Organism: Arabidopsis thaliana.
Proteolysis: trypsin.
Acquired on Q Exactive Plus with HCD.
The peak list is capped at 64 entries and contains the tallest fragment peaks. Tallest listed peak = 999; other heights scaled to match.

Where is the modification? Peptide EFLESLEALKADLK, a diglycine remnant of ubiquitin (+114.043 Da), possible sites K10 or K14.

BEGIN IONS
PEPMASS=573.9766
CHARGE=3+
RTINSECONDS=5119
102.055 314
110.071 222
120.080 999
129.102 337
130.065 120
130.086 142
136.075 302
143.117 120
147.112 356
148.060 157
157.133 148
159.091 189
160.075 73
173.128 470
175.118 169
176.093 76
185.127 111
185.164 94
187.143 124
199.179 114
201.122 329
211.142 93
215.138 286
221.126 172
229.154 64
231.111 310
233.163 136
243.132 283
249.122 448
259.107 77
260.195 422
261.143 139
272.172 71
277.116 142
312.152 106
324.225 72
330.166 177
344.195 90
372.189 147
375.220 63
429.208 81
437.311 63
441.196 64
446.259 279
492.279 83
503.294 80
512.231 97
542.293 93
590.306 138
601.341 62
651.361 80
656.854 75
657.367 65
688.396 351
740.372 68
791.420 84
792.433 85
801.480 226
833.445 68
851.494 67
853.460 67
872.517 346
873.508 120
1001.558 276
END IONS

Looking at y1 at 147.112, y2 at 260.195 and y4 at 446.259, the match is with K10, not with K14. The modification lies on K10, hence EFLESLEALK[GG]ADLK.

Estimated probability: 0.99
Peak identities: 147.112 y1, 260.195 y2, 375.220 y3, 446.259 y4, 688.396 y5, 801.480 y6, 872.517 y7, 1001.558 y8, 601.341 y10^2, 277.116 b2, 129.102 y1-H2O, 130.086 y1-NH3, 492.279 y8-H2O^2, 656.854 y11-H2O^2, 259.107 b2-H2O, 372.189 b3-H2O, 102.055 a1, 249.122 a2, 157.133 internal-AL-CO, 173.128 internal-SL-CO, 185.127 internal-AL, 201.122 internal-SL, 215.138 internal-LE-CO, 243.132 internal-LE, 312.152 internal-LES-H2O, 330.166 internal-LES, 429.208 internal-K[GG]AD, 542.293 internal-LK[GG]AD, 120.080 immonium F